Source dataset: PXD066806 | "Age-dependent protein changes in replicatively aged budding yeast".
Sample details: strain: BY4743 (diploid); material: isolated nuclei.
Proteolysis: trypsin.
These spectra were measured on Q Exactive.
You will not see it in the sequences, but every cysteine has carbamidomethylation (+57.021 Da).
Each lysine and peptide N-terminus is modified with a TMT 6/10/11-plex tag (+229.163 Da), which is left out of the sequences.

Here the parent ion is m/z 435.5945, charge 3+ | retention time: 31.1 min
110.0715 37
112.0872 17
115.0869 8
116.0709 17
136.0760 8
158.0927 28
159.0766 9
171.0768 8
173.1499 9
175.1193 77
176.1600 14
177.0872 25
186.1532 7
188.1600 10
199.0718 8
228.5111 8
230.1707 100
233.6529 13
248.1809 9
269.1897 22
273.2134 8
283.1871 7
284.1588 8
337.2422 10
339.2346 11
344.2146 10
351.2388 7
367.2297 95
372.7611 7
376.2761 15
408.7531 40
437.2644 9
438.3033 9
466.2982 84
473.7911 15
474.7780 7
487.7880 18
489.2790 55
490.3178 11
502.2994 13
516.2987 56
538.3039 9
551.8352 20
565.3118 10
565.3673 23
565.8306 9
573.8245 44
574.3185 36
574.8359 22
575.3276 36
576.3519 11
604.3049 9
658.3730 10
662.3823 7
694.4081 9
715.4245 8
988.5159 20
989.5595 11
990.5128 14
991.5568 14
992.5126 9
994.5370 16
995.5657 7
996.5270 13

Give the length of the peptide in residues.
Peptide length = 8 residues.

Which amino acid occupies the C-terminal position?
Arginine, symbol R.

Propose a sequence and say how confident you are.
#1 NKDGTGVR (prob. 99%)

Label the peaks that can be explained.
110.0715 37 ?
112.0872 17 imm. R-NH3
115.0869 8 ?
116.0709 17 ?
136.0760 8 ?
158.0927 28 y1-NH3
159.0766 9 ?
171.0768 8 ?
173.1499 9 ?
175.1193 77 y1
176.1600 14 ?
177.0872 25 ?
186.1532 7 ?
188.1600 10 ?
199.0718 8 ?
228.5111 8 ?
230.1707 100 whole tag
233.6529 13 ?
248.1809 9 ?
269.1897 22 ?
273.2134 8 ?
283.1871 7 ?
284.1588 8 ?
337.2422 10 ?
339.2346 11 ?
344.2146 10 b1
351.2388 7 b2^2+
367.2297 95 ?
372.7611 7 ?
376.2761 15 ?
408.7531 40 b3^2+
437.2644 9 b4^2+
438.3033 9 ?
466.2982 84 ?
473.7911 15 ?
474.7780 7 ?
487.7880 18 b5^2+
489.2790 55 y5
490.3178 11 ?
502.2994 13 ?
516.2987 56 b6^2+
538.3039 9 ?
551.8352 20 ?
565.3118 10 ?
565.3673 23 ?
565.8306 9 b7^2+
573.8245 44 ?
574.3185 36 ?
574.8359 22 ?
575.3276 36 ?
576.3519 11 ?
604.3049 9 y6
658.3730 10 ?
662.3823 7 ?
694.4081 9 ?
715.4245 8 ?
988.5159 20 ?
989.5595 11 ?
990.5128 14 ?
991.5568 14 ?
992.5126 9 ?
994.5370 16 ?
995.5657 7 ?
996.5270 13 ?